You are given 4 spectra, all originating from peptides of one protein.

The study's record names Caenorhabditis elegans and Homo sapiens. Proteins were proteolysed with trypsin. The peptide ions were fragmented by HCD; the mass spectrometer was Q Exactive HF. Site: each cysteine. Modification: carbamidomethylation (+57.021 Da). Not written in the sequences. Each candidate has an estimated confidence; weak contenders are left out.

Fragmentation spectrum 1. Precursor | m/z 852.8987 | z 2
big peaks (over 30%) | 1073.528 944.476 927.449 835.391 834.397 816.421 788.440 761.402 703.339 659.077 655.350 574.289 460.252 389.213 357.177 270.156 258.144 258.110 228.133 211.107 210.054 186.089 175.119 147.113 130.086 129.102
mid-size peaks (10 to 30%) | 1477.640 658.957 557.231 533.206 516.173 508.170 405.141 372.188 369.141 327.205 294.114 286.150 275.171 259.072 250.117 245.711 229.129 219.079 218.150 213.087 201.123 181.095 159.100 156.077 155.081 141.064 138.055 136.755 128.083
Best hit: VQEM[Oxidation]QEQLENANQK, 99%
Matched peaks: y(1)+ (147.113) | b(2)+ (228.133) | y(5)+ (574.289) | b(3)+ (357.177) | y(1)-H2O+ (129.102) | y(6)+ (703.339) | y(9)+ (1073.528) | int QE (258.110) | y(4)+ (460.252) | y(7)+ (816.421) | y(8)+ (944.476) | y(1)-NH3+ (130.086) | y(3)+ (389.213) | b(2)-NH3+ (211.107) | int NA (186.089) | y(2)-NH3+ (258.144) | y(8)-NH3+ (927.449) | y(2)+ (275.171) | y(12)+ (1477.640) | int QEM[Oxidation] (405.141) | y(3)-NH3+ (372.188)

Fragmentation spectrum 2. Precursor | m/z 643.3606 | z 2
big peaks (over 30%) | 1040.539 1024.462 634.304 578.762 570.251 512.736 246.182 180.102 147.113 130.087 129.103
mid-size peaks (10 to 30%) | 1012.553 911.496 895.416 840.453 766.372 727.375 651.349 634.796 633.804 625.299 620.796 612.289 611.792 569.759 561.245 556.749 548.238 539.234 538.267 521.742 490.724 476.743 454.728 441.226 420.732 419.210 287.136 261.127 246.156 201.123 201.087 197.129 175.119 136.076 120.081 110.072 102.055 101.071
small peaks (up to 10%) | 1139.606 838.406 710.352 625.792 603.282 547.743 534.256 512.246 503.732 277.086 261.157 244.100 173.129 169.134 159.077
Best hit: RQAELELAEVK, 99%
Matched peaks: y(1)+ (147.113) | b(9)+ (1040.539) | y(1)-H2O+ (129.103) | y(2)+ (246.182) | y(1)-NH3+ (130.087) | b(6)+ (727.375) | Imm-E (102.055) | Imm-Q (101.071) | b(8)+ (911.496) | b(7)++ (420.732) | b(7)+ (840.453) | b(6)-NH3+ (710.352) | b(10)+ (1139.606)
Probably co-isolated: LM[Oxidation]EEDIYEAR [z=2] - y(1)+ (175.119) | y(2)+ (246.156) | b(2)+ (261.127) | y(5)+ (651.349) | y(6)+ (766.372) | y(7)+ (895.416) | y(8)+ (1024.462)

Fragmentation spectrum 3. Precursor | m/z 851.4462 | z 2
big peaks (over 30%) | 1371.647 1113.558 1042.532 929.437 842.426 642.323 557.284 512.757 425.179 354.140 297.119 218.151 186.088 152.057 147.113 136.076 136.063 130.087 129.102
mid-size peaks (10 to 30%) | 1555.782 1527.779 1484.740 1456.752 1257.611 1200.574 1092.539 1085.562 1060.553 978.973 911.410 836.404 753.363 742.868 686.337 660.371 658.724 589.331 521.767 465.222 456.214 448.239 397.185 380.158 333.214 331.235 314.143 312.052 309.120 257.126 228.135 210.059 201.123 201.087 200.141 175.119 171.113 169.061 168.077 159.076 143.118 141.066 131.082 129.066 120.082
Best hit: RQIEDAESLASGNLAK, 99%
Matched peaks: y(1)+ (147.113) | y(1)-H2O+ (129.102) | y(1)-NH3+ (130.087) | y(2)+ (218.151) | b(9)-H2O++ (512.757) | b(13)+ (1371.647) | b(5)+ (642.323) | b(9)+ (1042.532) | b(10)+ (1113.558) | b(8)+ (929.437) | b(10)++ (557.284) | b(8)-H2O++ (456.214) | y(3)+ (331.235) | b(14)+ (1484.740) | b(9)++ (521.767) | b(11)+ (1200.574) | y(2)-NH3+ (201.123) | int AS (159.076) | b(12)+ (1257.611) | y(15)-H2O+ (1527.779) | a(14)+ (1456.752) | int NL (228.135) | b(13)++ (686.337) | b(8)++ (465.222) | b(14)++ (742.868) | b(15)+ (1555.782) | y(11)+ (1060.553) | y(7)+ (660.371) | y(2)-H2O+ (200.141) | int AE (201.087) | int AS-H2O (141.066) | a(10)+ (1085.562) | y(6)+ (589.331) | int AS-CO (131.082)

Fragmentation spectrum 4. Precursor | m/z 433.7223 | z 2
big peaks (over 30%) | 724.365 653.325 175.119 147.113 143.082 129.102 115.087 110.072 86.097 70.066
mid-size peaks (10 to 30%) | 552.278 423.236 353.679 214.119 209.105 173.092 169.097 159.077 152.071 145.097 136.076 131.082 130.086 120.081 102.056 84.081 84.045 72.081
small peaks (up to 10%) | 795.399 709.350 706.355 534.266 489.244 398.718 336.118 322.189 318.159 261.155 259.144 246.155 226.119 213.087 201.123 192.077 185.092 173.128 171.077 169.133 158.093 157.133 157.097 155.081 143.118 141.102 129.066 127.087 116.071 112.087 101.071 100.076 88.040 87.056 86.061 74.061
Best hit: AAATETFR, 99%
Matched peaks: b(2)+ (143.082) | a(2)+ (115.087) | y(1)+ (175.119) | y(6)+ (724.365) | y(5)+ (653.325) | y(4)+ (552.278) | Imm-F (120.081) | y(3)+ (423.236) | Imm-E-H2O (84.045) | b(3)+ (214.119) | int AT (173.092) | Imm-E (102.056) | int AT-CO (145.097) | y(6)-H2O++ (353.679) | Imm-T (74.061) | y(2)+ (322.189) | y(5)-H2O++ (318.159) | y(6)-H2O+ (706.355) | y(1)-NH3+ (158.093) | int AT-H2O (155.081) | y(7)+ (795.399) | Imm-R-NH3 (112.087) | y(4)-H2O+ (534.266)

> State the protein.
MYOsin heavy chain structural genes (myo-5, Q21000, Caenorhabditis elegans).